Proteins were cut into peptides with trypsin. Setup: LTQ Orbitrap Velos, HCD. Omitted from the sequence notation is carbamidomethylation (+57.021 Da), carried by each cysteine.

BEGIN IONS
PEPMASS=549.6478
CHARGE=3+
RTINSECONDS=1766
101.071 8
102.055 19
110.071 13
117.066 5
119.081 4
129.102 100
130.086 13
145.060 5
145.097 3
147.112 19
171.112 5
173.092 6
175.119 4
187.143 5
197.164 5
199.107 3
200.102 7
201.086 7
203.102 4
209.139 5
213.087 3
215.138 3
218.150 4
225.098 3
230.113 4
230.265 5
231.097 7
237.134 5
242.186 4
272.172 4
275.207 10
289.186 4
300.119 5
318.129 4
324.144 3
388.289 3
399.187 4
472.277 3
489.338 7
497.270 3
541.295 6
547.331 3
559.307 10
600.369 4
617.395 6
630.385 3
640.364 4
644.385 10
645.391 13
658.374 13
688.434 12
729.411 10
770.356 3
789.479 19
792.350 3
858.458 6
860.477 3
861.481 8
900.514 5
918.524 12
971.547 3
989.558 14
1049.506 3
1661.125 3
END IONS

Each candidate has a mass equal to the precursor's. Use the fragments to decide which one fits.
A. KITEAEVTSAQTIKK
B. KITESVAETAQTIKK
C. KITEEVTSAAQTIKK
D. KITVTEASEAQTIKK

KITESVAETAQTIKK, labeled B. Matching b and y ions: 8 for A, 15 for B, 8 for C and 7 for D.

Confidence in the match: 0.99
Assignments: 147.112 is y1, 275.207 is y2, 388.289 is y3, 489.338 is y4, 617.395 is y5, 688.434 is y6, 789.479 is y7, 918.524 is y8, 989.558 is y9, 242.186 is b2, 472.277 is b4, 559.307 is b5, 658.374 is b6, 729.411 is b7, 858.458 is b8, 129.102 is y1-H2O, 130.086 is y1-NH3, 600.369 is y5-NH3, 900.514 is y8-H2O, 971.547 is y9-H2O, 541.295 is b5-H2O, 640.364 is b6-H2O, 300.119 is int. TES-H2O, 318.129 is int. TES, 101.071 is Q immonium, 102.055 is E immonium